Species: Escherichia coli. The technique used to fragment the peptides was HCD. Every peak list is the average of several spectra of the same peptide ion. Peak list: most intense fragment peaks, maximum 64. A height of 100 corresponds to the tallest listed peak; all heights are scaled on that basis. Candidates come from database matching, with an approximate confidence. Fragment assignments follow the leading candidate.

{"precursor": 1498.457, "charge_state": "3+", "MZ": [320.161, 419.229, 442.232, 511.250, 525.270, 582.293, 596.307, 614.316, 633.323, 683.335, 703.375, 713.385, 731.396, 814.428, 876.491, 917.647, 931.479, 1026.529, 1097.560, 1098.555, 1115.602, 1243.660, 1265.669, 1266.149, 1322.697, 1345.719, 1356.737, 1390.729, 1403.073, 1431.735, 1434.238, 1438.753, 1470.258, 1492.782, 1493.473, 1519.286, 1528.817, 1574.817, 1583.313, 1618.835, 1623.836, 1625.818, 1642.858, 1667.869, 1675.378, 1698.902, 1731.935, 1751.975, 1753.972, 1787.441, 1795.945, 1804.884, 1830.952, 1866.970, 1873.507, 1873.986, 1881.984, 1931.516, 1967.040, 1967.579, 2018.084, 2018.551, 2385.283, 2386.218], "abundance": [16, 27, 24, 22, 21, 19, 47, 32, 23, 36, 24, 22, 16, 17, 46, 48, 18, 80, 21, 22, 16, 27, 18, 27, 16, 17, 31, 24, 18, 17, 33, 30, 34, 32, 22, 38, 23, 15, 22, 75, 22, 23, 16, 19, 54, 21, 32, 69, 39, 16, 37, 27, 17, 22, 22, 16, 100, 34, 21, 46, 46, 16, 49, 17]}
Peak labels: [(511.250, "y4"), (582.293, "y5 +A"), (683.335, "y6 +T"), (1026.529, "y9 +PFV"), (1097.560, "y10 +A"), (1438.753, "y13 +EVL"), (1390.729, "y25++"), (1434.238, "y26++ +S"), (1519.286, "y28++ +VA"), (1583.313, "y29++ +Q"), (1618.835, "y30++ +A"), (1675.378, "y31++ +I"), (1731.935, "y32++ +I"), (1795.945, "y33++ +Q"), (1881.984, "y35++ +TA"), (1931.516, "y36++ +V"), (1967.040, "y37++ +A"), (1431.735, "y41+++"), (731.396, "b8"), (1698.902, "b33++"), (1574.817, "y29-NH3++"), (1787.441, "y33-NH3++"), (442.232, "b5-H2O"), (614.316, "b7-H2O"), (713.385, "b8-H2O"), (814.428, "b9-H2O"), (1492.782, "prec-NH3+++"), (419.229, "int. FVTA"), (1098.555, "y10 isotope")]
Assignment: SISTATAVTAQIIAQVASHIYGGTTIN[Deamidated]RIDEVLAPFVTASYNK [90%]
Elemental formula: C200H322N52O65
Calculated mass: 4492.3490 Da
Matched intensity: 49%